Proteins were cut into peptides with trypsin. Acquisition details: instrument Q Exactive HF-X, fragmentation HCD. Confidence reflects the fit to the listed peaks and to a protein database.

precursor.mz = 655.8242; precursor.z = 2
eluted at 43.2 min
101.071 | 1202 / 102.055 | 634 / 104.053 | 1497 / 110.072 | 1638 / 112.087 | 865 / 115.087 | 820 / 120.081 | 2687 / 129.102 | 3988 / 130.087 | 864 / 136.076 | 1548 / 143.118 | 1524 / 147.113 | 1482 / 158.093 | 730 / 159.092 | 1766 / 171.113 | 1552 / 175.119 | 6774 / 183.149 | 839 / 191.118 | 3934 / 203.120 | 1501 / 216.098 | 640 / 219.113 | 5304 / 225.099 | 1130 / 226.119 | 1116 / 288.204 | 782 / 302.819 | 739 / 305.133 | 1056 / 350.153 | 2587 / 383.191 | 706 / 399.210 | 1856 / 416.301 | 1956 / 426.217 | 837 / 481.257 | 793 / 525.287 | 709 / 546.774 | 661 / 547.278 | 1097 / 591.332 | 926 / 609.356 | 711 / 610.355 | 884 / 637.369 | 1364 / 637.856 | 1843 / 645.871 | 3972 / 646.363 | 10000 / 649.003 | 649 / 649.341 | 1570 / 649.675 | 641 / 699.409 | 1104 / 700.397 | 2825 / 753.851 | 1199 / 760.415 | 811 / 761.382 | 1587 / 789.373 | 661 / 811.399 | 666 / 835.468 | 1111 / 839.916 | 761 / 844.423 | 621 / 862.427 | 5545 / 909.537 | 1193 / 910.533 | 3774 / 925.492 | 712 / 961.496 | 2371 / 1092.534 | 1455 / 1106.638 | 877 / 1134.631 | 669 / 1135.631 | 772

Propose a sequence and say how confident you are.
1. AFMVTDDDIRK (confident, 99%)

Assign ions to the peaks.
imm(M) 104.05
imm(R-NH3) 112.09
imm(F) 120.08
y(1)-H2O 129.10
y(1)-NH3 130.09
y(1) 147.11
a(2) 191.12
b(2) 219.11
b(3) 350.15
y(3) 416.30
y(8)^2 481.26
y(9)^2 546.77
y(5) 646.36
y(6) 761.38
y(7)-H2O 844.42
y(7) 862.43
y(8) 961.50
y(9) 1092.53

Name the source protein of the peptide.
Methyl-CpG-binding domain protein 3 (Mbd3, Q9Z2D8), residues 217 to 227.

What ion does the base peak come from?
The ion y(5) accounts for m/z 646.363: the last 5 residues (DDIRK), charge 1+.

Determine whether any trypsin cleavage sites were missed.
Cleavage was missed after R10, for a total of 1.

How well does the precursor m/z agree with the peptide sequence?
Referenced to the computed m/z of 655.8241, the error is +0.2 ppm.